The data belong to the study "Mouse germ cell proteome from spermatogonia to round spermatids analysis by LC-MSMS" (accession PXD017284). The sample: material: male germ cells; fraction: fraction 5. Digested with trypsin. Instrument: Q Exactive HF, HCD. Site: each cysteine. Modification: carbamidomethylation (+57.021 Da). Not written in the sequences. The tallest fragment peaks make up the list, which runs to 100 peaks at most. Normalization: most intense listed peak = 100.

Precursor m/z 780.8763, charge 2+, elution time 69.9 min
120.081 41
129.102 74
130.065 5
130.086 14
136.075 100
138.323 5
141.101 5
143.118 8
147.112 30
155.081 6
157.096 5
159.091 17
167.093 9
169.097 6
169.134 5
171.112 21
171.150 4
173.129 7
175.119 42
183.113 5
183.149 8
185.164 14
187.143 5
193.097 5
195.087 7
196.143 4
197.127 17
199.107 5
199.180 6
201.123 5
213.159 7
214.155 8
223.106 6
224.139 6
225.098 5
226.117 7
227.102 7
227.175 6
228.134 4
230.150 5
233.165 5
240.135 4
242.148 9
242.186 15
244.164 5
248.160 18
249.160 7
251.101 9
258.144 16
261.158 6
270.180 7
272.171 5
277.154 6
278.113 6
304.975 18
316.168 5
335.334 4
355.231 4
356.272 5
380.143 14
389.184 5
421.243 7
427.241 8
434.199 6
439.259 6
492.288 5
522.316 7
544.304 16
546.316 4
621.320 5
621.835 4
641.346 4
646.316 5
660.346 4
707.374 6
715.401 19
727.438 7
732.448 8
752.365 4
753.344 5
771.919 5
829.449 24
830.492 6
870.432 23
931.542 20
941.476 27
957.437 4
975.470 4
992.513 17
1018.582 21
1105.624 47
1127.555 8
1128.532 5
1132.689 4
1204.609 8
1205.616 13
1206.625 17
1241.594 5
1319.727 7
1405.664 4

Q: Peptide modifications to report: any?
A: No, none to report.

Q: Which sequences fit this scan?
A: VGYNWAYNTMLTK
Confidence in the match: very strong, 99%

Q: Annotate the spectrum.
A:
* 147.112 = y_1+
* 248.160 = y_2+
* 492.288 = y_4+
* 707.374 = y_6+
* 870.432 = y_7+
* 941.476 = y_8+
* 1127.555 = y_9+
* 1241.594 = y_10+
* 157.096 = b_2+
* 434.199 = b_4+
* 130.086 = y_1-NH3+
* 230.150 = y_2-H2O+
* 129.102 = a_2+
* 136.075 = Y immonium
* 159.091 = W immonium

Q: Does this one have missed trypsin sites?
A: There are none.

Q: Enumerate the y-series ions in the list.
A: y1, y2, y4, y6, y7, y8, y9 and y10.

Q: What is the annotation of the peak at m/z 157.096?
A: At m/z 157.096: b_2+, corresponding to the first 2 residues (VG), charge 1+.